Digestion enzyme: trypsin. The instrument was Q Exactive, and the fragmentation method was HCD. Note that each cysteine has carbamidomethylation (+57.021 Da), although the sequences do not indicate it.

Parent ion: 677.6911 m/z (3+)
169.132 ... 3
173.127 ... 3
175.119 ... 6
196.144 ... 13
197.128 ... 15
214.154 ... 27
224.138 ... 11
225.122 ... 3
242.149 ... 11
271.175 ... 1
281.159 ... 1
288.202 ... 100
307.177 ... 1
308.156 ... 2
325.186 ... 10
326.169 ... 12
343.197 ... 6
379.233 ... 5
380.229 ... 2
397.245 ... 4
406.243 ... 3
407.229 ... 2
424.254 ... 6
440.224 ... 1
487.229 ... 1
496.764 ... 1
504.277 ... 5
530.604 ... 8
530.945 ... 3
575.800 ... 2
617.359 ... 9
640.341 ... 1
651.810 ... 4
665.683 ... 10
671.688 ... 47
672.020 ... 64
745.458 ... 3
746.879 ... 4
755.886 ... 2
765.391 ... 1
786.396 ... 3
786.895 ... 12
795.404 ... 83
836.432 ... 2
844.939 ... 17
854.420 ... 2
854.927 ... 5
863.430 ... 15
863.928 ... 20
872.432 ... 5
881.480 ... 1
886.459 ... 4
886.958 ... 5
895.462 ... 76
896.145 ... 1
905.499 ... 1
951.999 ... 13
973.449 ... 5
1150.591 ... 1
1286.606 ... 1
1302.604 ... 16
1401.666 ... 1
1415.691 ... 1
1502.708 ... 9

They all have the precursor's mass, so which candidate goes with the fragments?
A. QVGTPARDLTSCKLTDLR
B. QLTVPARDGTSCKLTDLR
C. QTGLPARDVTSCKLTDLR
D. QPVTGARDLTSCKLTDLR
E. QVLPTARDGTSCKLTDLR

B, that is, QLTVPARDGTSCKLTDLR. Count the b and y ions that match: 10 for A, 18 for B, 10 for C, 11 for D and 14 for E.

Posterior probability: 99%
Peaks accounted for: 169.13 -> int. VP-28, 175.12 -> y1, 197.13 -> int. VP, 214.15 -> a2, 224.14 -> b2-18, 225.12 -> b2-17, 242.15 -> b2, 271.18 -> y2-17, 288.20 -> y2, 325.19 -> b3-18, 326.17 -> b3-17, 343.20 -> b3, 424.25 -> b4-18, 440.22 -> int. PARD, 496.76 -> y8^2, 504.28 -> y4, 575.80 -> y10^2, 617.36 -> y5, 671.69 -> p-18^3, 672.02 -> p-17^3, 745.46 -> y6, 746.88 -> y13^2, 755.89 -> b14-17^2, 786.40 -> y14-18^2, 786.90 -> y14-17^2, 795.40 -> y14^2, 836.43 -> y15-17^2, 844.94 -> y15^2, 863.43 -> b16-18^2, 863.93 -> b16-17^2, 872.43 -> b16^2, 881.48 -> b8, 886.46 -> y16-18^2, 886.96 -> y16-17^2, 895.46 -> y16^2, 952.00 -> y17^2, 1150.59 -> y10, 1286.61 -> b12